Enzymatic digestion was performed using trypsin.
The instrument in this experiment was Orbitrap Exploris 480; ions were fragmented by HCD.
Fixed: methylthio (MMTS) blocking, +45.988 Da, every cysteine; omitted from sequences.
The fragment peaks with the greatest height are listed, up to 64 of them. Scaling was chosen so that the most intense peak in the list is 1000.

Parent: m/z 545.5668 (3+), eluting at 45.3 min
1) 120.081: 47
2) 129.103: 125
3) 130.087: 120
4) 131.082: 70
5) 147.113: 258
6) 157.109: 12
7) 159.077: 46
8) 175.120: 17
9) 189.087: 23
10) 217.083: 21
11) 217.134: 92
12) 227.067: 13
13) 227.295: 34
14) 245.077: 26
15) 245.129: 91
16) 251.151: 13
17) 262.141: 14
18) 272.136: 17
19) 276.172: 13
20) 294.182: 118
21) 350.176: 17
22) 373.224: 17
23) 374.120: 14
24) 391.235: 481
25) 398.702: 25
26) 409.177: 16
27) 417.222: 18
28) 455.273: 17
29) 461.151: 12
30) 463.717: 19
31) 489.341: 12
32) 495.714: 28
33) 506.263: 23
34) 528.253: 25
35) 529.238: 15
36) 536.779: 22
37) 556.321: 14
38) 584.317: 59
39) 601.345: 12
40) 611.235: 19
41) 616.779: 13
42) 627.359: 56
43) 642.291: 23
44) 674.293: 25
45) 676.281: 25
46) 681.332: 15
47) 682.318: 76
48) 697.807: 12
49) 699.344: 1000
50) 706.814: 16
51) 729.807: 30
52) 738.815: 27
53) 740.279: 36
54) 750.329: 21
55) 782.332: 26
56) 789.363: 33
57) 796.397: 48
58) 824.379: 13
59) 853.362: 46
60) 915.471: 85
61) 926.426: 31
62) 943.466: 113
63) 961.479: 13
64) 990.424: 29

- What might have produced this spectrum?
  ASEDELHLESDM(ox)DK
Match probability: 99%

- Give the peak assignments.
  147.113 [y1], 129.103 [y1-H2O], 130.087 [y1-NH3], 131.082 [a2], 159.077 [b2], 853.362 [y7], 740.279 [y6], 789.363 [y7-CH4SO], 926.426 [y8-CH4SO], 729.807 [y12-H2O++], 990.424 [y8], 495.714 [y8++], 738.815 [y12++], 782.332 [b7], 676.281 [y6-CH4SO], 674.293 [y11++], 642.291 [y11-CH4SO++], 611.235 [y5], 463.717 [y8-CH4SO++], 706.814 [y12-CH4SO++], 409.177 [y3], 262.141 [y2], 374.120 [internal EDE], 616.779 [y10++], 461.151 [internal SEDE]

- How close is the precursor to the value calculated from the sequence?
  Calculated m/z: 545.5665; error: +0.5 ppm.

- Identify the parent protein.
  Sister chromatid cohesion protein PDS5 homolog A (PDS5A, B6EUB3), residues 1265 to 1278 (other genes whose proteins hold it: 4).

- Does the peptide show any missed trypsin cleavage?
  No missed sites.